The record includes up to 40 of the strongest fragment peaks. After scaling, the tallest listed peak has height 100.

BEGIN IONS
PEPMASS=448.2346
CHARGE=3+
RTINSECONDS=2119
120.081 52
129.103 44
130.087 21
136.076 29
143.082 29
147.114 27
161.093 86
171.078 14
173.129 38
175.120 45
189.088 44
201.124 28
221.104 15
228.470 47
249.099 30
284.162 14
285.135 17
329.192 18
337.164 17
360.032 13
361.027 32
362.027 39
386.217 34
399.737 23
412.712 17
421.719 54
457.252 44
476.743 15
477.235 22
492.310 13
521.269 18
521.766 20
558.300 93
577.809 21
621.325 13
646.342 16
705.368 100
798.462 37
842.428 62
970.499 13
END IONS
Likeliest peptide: TSLAQHFTAGPGR 0.99
PTMs: none | Formula: C58H91N19O18 | Bonds covered: 11 of 12 | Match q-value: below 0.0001 | Protein: tRNA (uracil-5-)-methyltransferase homolog A (TRMT2A, Q8IZ69) | Protein positions: 347-359 | Order taken from the database: P11-G12
Peak assignments:
F immonium	120.081
a2	161.093
b2-H2O	171.078
internal-SL-CO	173.129
y1	175.120
b2	189.088
internal-SL	201.124
b3-H2O	284.162
internal-HF	285.135
y3	329.192
internal-AQH	337.164
y4	386.217
y8-H2O^2	412.712
y8^2	421.719
y5	457.252
y9-H2O^2	476.743
y9-NH3^2	477.235
y10^2	521.269
y6	558.300
y11^2	577.809
y12^2	621.325
y7	705.368
y8	842.428
y9	970.499

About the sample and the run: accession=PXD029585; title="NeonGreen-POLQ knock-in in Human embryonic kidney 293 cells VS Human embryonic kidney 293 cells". The biological material was derived from Homo sapiens. Experimental condition: strain: HEK-293T; material: nuclear extract; extract: mNeonGreen-Trap immunoprecipitation. The proteins had been digested by trypsin. For these measurements the instrument was Orbitrap Exploris 480 and fragmentation was done by HCD.